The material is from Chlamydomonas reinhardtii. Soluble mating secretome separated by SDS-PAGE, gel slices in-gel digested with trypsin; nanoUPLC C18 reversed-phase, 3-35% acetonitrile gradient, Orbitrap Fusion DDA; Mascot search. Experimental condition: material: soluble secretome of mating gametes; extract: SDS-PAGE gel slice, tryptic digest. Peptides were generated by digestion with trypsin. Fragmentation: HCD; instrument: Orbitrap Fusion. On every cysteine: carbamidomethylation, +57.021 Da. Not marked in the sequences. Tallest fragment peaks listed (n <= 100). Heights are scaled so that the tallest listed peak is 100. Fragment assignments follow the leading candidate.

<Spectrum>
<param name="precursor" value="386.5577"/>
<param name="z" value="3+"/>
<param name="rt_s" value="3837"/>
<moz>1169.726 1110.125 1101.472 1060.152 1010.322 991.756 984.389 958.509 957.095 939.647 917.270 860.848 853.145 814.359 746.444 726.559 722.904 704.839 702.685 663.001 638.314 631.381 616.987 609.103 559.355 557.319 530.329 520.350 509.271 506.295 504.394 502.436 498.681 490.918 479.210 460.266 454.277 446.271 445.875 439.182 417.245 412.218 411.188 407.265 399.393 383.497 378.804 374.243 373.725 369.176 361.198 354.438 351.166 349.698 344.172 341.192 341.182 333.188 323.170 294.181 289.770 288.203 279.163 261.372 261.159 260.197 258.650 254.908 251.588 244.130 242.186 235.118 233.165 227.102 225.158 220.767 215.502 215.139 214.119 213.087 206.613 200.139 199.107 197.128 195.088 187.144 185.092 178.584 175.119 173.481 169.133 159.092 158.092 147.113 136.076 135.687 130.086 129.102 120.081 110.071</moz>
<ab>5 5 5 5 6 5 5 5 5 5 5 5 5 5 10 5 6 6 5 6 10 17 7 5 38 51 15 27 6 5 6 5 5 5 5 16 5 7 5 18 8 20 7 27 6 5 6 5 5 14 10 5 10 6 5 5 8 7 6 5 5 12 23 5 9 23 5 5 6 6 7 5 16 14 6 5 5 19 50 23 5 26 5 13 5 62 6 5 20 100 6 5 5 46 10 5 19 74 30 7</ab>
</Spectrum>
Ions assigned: 147.113 y1 +K, 260.197 y2 +I, 407.265 y3 +F, 520.350 y4 +I, 746.444 y6 +PE, 373.725 y6++, 200.139 b2 +AK, 412.218 b4 +PD, 206.613 b4++, 509.271 b5 +P, 638.314 b6 +E, 129.102 y1-H2O, 130.086 y1-NH3, 242.186 y2-H2O, 631.381 y5-H2O, 341.182 internal KPD, 374.243 internal IFI, 439.182 internal PDPE, 120.081 imm. F
Possible peptides:
- AKPDPEIFIK (0.99)
Formula: C55H88N12O15
Calculated mass: 1156.6492 Da
Cleavages seen: 7 of 9
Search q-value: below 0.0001
Protein: Uncharacterized protein (CHLRE_09g401330v5, A0A2K3DF05)
Position in protein: 152-161
Order taken from the database: A1-K2, P3-D4